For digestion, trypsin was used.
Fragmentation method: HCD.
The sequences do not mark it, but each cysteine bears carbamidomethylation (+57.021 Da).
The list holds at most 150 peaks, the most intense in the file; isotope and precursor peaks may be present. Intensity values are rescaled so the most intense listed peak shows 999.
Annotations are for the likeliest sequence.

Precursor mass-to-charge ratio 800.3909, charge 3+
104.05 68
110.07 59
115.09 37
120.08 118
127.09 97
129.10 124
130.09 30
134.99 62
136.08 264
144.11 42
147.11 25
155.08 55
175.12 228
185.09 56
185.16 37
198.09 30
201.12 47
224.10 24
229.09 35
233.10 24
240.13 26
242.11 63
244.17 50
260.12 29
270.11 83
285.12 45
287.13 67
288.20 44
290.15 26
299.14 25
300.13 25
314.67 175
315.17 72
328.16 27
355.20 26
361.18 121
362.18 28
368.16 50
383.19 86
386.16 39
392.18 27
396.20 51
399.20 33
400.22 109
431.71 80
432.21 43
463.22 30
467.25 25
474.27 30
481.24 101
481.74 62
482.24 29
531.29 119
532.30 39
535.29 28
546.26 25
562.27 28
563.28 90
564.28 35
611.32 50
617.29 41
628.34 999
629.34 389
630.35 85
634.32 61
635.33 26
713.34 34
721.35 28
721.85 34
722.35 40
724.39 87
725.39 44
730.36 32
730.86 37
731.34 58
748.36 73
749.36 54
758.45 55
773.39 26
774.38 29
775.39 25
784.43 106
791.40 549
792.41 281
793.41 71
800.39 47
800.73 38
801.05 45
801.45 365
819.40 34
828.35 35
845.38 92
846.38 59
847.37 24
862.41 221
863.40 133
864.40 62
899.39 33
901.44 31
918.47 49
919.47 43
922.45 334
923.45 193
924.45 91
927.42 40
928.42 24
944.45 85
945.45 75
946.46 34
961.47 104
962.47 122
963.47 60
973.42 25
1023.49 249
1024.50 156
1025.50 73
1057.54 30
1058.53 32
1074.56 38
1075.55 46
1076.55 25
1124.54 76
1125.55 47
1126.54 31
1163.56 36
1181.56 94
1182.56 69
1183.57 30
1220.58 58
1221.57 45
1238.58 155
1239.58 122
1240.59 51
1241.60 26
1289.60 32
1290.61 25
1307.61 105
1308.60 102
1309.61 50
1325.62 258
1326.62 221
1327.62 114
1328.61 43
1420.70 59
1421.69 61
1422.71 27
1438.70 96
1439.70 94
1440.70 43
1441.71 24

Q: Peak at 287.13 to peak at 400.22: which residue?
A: Gap: 113.09 | Match: leucine or isoleucine (L/I) | Residue mass: 113.08

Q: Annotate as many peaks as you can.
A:
| m/z | ion |
|---|---|
| 175.12 | y1 +R |
| 290.15 | y2 +D |
| 361.18 | y3 +A |
| 474.27 | y4 +I |
| 531.29 | y5 +G |
| 628.34 | y6 +P |
| 314.67 | y6^2+ |
| 791.40 | y7 +Y |
| 396.20 | y7^2+ |
| 922.45 | y8 +M |
| 1023.49 | y9 +T |
| 1124.54 | y10 +T |
| 1181.56 | y11 +G |
| 1238.58 | y12 +G |
| 1325.62 | y13 +S |
| 1438.70 | y14 +L |
| 287.13 | b2 +[+43.0058]-KD |
| 400.22 | b3 +L |
| 563.28 | b4 +Y |
| 634.32 | b5 +A |
| 748.36 | b6 +N |
| 862.41 | b7 +N |
| 431.71 | b7^2+ |
| 961.47 | b8 +V |
| 481.24 | b8^2+ |
| 1074.56 | b9 +L |
| 611.32 | y6-NH3 |
| 773.39 | y7-H2O |
| 774.38 | y7-NH3 |
| 1163.56 | y11-H2O |
| 1220.58 | y12-H2O |
| 1307.61 | y13-H2O |
| 1420.70 | y14-H2O |
| 270.11 | b2-NH3 |
| 383.19 | b3-NH3 |
| 546.26 | b4-NH3 |
| 617.29 | b5-NH3 |
| 845.38 | b7-NH3 |
| 944.45 | b8-NH3 |
| 730.86 | b14-NH3^2+ |
| 144.11 | a1 |
| 535.29 | a4 |
| 800.39 | prec^3+ |
| 127.09 | internal PG-CO |
| 155.08 | internal PG |
| 201.12 | internal LS |
| 229.09 | internal NN |
| 233.10 | internal TM |
| 242.11 | internal GTT-H2O |
| 260.12 | internal GTT |
| 300.13 | internal ANN |
| 328.16 | internal NNV |
| 392.18 | internal DLY |
| 399.20 | internal ANNV |
| 463.22 | internal DLYA |
| 104.05 | immonium M |
| 136.08 | immonium Y |
| 315.17 | y6^2+ iso1 |
| 362.18 | y3 iso1 |
| 432.21 | b7^2+ iso1 |
| 481.74 | b8^2+ iso1 |
| 482.24 | b8^2+ iso2 |
| 532.30 | y5 iso1 |
| 564.28 | b4 iso1 |
| 629.34 | y6 iso1 |
| 630.35 | y6 iso2 |
| 635.33 | b5 iso1 |
| 749.36 | b6 iso1 |
| 792.41 | y7 iso1 |
| 793.41 | y7 iso2 |
| 800.73 | prec^3+ iso1 |
| 846.38 | b7-NH3 iso1 |
| 847.37 | b7-NH3 iso2 |
| 863.40 | b7 iso1 |
| 864.40 | b7 iso2 |
| 923.45 | y8 iso1 |
| 924.45 | y8 iso2 |
| 945.45 | b8-NH3 iso1 |
| 962.47 | b8 iso1 |
| 963.47 | b8 iso2 |
| 1024.50 | y9 iso1 |
| 1025.50 | y9 iso2 |
| 1075.55 | b9 iso1 |
| 1076.55 | b9 iso2 |
| 1125.55 | y10 iso1 |
| 1126.54 | y10 iso2 |
| 1182.56 | y11 iso1 |
| 1183.57 | y11 iso2 |
| 1221.57 | y12-H2O iso1 |
| 1239.58 | y12 iso1 |
| 1240.59 | y12 iso2 |
| 1241.60 | y12 iso3 |
| 1308.60 | y13-H2O iso1 |
| 1309.61 | y13-H2O iso2 |
| 1326.62 | y13 iso1 |
| 1327.62 | y13 iso2 |
| 1328.61 | y13 iso3 |
| 1421.69 | y14-H2O iso1 |
| 1439.70 | y14 iso1 |
| 1440.70 | y14 iso2 |
| 1441.71 | y14 iso3 |

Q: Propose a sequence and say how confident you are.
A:
* [+43.0058]-KDLYANNVLSGGTTMYPGIADR, 99%